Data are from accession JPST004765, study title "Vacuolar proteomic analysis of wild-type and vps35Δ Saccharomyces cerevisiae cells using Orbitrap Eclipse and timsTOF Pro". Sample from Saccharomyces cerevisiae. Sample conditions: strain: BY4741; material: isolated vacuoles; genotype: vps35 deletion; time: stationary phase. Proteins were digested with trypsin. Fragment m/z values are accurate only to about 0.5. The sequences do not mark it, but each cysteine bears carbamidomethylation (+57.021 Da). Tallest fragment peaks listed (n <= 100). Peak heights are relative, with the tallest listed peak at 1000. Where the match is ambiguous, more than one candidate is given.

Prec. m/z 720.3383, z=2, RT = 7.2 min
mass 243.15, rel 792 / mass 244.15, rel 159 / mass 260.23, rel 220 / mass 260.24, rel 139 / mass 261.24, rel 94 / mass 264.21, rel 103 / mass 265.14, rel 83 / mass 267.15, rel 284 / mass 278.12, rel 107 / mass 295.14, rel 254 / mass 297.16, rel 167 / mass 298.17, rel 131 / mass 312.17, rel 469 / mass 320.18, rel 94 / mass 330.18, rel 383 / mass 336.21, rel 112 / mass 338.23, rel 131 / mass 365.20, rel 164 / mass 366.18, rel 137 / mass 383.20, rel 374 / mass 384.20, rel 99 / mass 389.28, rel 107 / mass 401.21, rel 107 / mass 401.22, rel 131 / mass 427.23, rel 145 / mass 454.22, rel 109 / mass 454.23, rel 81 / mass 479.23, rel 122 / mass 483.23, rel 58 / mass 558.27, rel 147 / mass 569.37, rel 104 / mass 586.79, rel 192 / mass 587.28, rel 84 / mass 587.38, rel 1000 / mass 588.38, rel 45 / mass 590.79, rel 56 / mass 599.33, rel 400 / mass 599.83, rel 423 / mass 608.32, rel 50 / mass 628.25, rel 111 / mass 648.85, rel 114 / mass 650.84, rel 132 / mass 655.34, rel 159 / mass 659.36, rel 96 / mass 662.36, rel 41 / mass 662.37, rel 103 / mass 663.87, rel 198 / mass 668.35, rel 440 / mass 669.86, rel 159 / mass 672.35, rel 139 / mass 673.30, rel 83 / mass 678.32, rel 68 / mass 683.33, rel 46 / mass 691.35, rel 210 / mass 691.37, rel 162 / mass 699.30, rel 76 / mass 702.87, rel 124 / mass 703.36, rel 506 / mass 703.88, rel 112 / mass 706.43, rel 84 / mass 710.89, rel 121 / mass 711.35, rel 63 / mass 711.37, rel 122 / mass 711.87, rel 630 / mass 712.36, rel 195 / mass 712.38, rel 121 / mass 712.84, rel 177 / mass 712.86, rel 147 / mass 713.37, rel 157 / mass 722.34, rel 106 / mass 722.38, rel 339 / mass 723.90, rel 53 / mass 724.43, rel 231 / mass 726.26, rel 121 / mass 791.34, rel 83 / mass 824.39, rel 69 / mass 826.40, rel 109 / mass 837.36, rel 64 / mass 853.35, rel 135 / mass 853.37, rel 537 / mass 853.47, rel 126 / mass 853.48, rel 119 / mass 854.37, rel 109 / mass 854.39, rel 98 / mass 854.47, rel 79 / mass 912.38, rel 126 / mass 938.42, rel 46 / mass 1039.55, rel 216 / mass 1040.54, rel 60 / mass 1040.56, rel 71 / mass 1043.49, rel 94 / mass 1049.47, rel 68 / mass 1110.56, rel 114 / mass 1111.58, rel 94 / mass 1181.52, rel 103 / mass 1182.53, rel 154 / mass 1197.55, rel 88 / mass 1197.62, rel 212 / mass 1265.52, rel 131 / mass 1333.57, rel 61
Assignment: NQSAADEHPTEIK, 0.99
Modifications: none
Calculated monoisotopic mass: 1438.6688 Da
Mass error: -4.7 ppm
Share of listed intensity explained: 34%
Cleavages seen: 8 of 12
Protein match: Membrane-anchored lipid-binding protein LAM5 (LAM5, P43560)
Location: 65-77
Measured neutral mass: 1438.662 Da
Termini: one end was not made by the enzyme
Order not shown by the fragments: N1-Q2, A5-D6, P9-T10, I12-K13
Labelled peaks:
b2: 243.15
y2: 260.23
b3-H2O: 312.17
b3: 330.18
b4-H2O: 383.20
y3: 389.28
b4: 401.22
y7²⁺ or b8²⁺: 427.23
b5-H2O: 454.22
y5-H2O or b6-H2O: 569.37
y5: 587.38
y5 isotope: 588.38
y11²⁺: 599.33
b7-NH3: 699.30
y6-H2O: 706.43
prec-H2O²⁺: 711.37
y6: 724.43
b8: 853.35
y7: 853.47
y9: 1039.55
y9 isotope: 1040.54
y10: 1110.56
y10 isotope: 1111.58
y11: 1197.62